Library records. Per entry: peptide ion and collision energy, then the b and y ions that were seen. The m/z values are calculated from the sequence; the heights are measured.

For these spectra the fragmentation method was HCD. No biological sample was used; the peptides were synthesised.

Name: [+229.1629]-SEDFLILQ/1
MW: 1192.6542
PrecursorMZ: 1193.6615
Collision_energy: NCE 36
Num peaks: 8
147.076 20 y1
317.202 70 b1
446.245 90 b2
561.272 999 b3
708.340 729 b4
821.424 679 b5
934.508 220 b6
1047.592 30 b7

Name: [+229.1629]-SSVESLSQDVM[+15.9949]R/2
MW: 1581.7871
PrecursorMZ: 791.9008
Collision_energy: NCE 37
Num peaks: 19
175.119 683 y1
317.202 408 b1
322.154 26 y2
404.234 421 b2
421.223 237 y3
503.303 394 b3
536.250 13 y4
632.345 736 b4
719.377 710 b5
832.461 631 b6
919.493 342 b7
951.456 26 y8
1047.552 145 b8
1080.499 26 y9
1162.579 999 b9
1179.567 13 y10
1261.647 145 b10
1266.599 26 y11
1408.683 39 b11

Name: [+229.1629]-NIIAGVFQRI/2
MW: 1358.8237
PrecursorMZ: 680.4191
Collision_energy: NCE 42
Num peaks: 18
132.102 30 y1
288.203 70 y2
344.213 999 b1
416.262 40 y3
457.297 599 b2
563.330 50 y4
570.381 320 b3
614.872 50 b9^2
641.418 230 b4
662.398 20 y5
698.440 609 b5
719.420 80 y6
790.457 270 y7
797.508 290 b6
903.541 200 y8
944.577 60 b7
1016.625 80 y9
1072.635 40 b8

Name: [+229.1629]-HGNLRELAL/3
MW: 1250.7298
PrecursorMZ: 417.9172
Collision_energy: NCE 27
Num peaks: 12
132.102 220 y1
184.118 20 b1^2
203.139 70 y2
269.650 30 b3^2
367.229 20 b1
404.243 30 b5^2
468.764 190 b6^2
525.306 579 b7^2
538.294 20 b3
560.825 999 b8^2
601.367 20 y5
714.451 10 y6

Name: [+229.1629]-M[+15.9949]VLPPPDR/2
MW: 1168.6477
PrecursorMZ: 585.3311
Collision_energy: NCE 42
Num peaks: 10
175.119 999 y1
290.146 20 y2
377.206 160 b1
387.199 60 y3
476.274 210 b2
484.251 110 y4
581.304 490 y5
589.358 170 b3
694.388 130 y6
793.457 140 y7

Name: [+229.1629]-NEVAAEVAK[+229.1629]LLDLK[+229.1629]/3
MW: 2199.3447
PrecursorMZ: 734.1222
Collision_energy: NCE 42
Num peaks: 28
344.213 310 b1
376.276 400 y1
473.256 719 b2
489.360 999 y2
572.324 370 b3
594.410 90 y6^2
604.387 220 y3
629.929 80 y7^2
643.361 290 b4
679.463 90 y8^2
685.906 310 b9^2
714.398 200 b5
717.471 210 y4
742.448 120 b10^2
743.984 30 y9^2
779.503 50 y10^2
798.990 50 b11^2
815.021 70 y11^2
830.555 160 y5
843.441 310 b6
856.503 310 b12^2
864.555 50 y12^2
913.045 30 b13^2
929.077 20 y13^2
942.509 140 b7
1013.547 120 b8
1187.813 30 y6
1258.850 20 y7

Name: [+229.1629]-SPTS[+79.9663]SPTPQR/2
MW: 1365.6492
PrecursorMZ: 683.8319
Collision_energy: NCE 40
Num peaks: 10
175.119 460 y1
299.669 30 y5^2
303.178 20 y2
317.202 999 b1
400.230 250 y3
414.255 30 b2
501.278 40 y4
515.303 70 b3
598.331 270 y5
685.363 260 y6

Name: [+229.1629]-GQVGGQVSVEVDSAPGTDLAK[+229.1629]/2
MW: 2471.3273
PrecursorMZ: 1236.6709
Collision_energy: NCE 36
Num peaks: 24
287.192 50 b1
376.276 330 y1
415.250 250 b2
447.313 170 y2
514.319 200 b3
560.397 460 y3
571.340 130 b4
628.362 60 b5
675.424 80 y4
756.420 400 b6
776.472 50 y5
855.489 270 b7
930.546 999 y7
942.521 200 b8
1001.583 70 y8
1041.589 140 b9
1088.615 350 y9
1170.632 200 b10
1203.642 140 y10
1269.700 70 b11
1384.727 240 b12
1471.759 150 b13
1542.796 160 b14
1617.853 50 y14

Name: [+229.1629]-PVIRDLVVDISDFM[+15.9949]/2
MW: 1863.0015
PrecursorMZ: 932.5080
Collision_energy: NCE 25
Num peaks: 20
166.053 150 y1
313.122 150 y2
428.149 40 y3
515.181 120 y4
539.375 30 b3
561.366 40 b8^2
618.879 589 b9^2
628.265 80 y5
675.421 130 b10^2
718.937 60 b11^2
743.292 60 y6
776.451 999 b12^2
810.503 100 b5
842.360 70 y7
849.985 410 b13^2
1022.656 60 b7
1054.513 40 y9
1121.724 80 b8
1236.751 50 b9
1349.835 50 b10